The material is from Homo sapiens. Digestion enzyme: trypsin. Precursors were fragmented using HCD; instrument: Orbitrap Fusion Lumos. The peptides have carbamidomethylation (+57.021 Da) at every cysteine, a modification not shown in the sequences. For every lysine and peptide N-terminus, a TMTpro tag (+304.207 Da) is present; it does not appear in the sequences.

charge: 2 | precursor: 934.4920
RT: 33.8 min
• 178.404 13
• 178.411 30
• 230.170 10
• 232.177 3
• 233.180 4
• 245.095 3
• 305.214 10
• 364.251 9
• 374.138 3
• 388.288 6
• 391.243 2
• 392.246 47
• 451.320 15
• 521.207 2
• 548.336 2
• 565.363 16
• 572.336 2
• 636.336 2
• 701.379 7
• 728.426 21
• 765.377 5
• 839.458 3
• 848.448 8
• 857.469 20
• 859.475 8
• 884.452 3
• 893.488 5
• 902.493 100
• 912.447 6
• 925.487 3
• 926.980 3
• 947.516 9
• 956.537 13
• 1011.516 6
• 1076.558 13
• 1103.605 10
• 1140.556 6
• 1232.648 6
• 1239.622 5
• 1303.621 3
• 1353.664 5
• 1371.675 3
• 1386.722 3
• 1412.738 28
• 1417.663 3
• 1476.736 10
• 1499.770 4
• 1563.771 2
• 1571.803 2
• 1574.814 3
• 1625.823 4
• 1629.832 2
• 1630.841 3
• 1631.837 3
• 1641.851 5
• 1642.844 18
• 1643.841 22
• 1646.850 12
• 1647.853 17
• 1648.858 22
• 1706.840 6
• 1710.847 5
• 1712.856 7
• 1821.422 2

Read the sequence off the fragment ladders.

For the precursor at m/z 934.4920 in charge state 2+, the neutral mass is 1866.969 Da.

In the y series, reading runs from the C-terminus and begins at water plus a proton (19.018):
y1 451.320: +432.302 = K(+304.21)
y2 565.363: +114.043 = N
y3 728.426: +163.063 = Y
y4 857.469: +129.043 = E
y5 956.537: +99.068 = V
y6 1103.605: +147.068 = F
y7 1232.648: +129.043 = E
y9 1476.736: +244.088 = a gap, perhaps D + E, or M(+15.99) + P
Remainder from the last y ion to MH+: 391.24 = S with the terminal +304.21

b series, read from the N-terminus, beginning at a proton (1.007):
b1 392.246: +391.239 = S with the terminal +304.21
b3 636.336: +244.090 = a gap, perhaps M(+15.99) + P
b4 765.377: +129.041 = E
b5 912.447: +147.070 = F
b6 1011.516: +99.069 = V
b7 1140.556: +129.040 = E
b8 1303.621: +163.065 = Y
b9 1417.663: +114.042 = N
From the last b ion to the whole peptide (MH+, less water): 432.30 = K(+304.21)

Reading, N- to C-terminus: S<gap 244.090>EFVEYNK (unresolved stretches are given as masses).

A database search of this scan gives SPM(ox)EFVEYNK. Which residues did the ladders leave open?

PM(ox) weighs 244.088, for the gap of 244.090.
Whole peptide: calculated 1866.968 Da, measured 1866.969.

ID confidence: very strong, 99%
Peak identities: 902.49 (precursor-CH4SO^2) | 392.25 (b1) | 1412.74 (y9-CH4SO) | 728.43 (y3) | 857.47 (y4) | 565.36 (y2) | 451.32 (y1) | 1076.56 (b7-CH4SO) | 956.54 (y5) | 1103.61 (y6) | 305.21 (cleaved tag) | 1476.74 (y9) | 947.52 (b6-CH4SO) | 364.25 (a1) | 848.45 (b5-CH4SO) | 701.38 (b4-CH4SO) | 1232.65 (y7) | 1011.52 (b6) | 1140.56 (b7) | 912.45 (b5) | 1239.62 (b8-CH4SO) | 1353.66 (b9-CH4SO) | 765.38 (b4) | 1303.62 (b8) | 839.46 (y4-H2O) | 925.49 (precursor-H2O^2) | 884.45 (a5) | 1417.66 (b9) | 374.14 (internal-PM(ox)E) | 572.34 (b3-CH4SO) | 521.21 (internal-PM(ox)EF) | 636.34 (b3) | 548.34 (y2-NH3)